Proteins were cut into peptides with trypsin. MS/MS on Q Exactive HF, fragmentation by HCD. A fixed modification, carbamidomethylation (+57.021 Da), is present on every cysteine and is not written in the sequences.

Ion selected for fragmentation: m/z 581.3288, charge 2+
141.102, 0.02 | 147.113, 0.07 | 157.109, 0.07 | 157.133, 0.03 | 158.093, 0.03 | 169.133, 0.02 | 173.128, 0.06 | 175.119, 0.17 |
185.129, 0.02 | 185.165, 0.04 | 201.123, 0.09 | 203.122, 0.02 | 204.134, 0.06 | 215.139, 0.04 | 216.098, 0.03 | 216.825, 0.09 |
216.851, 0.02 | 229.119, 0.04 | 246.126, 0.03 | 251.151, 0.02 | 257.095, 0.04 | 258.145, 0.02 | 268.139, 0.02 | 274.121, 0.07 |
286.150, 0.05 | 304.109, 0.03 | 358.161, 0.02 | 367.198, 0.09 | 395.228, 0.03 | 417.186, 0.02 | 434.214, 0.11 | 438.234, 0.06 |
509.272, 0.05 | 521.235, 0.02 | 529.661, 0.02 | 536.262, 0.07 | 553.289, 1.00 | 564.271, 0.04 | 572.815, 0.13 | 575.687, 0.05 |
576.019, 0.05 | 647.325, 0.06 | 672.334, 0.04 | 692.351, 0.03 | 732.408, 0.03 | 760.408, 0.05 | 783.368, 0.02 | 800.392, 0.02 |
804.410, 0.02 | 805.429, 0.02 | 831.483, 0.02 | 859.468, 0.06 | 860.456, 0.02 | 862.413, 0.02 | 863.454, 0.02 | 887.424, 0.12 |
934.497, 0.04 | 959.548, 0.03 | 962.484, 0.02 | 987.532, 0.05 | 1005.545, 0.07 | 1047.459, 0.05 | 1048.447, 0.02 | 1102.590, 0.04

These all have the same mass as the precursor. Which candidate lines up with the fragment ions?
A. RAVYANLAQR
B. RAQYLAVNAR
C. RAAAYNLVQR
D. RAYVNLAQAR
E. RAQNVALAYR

(C)

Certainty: 99%
Peak identities: y1 +R 175.119; y8 934.497; y9 +A 1005.545; b6 647.325; b7 +L 760.408; b8 +V 859.468; b9 +Q 987.532; y1-H2O 157.109; y1-NH3 158.093; y2-NH3 286.150; a7 732.408; a8 831.483; prec-NH3(2+) 572.815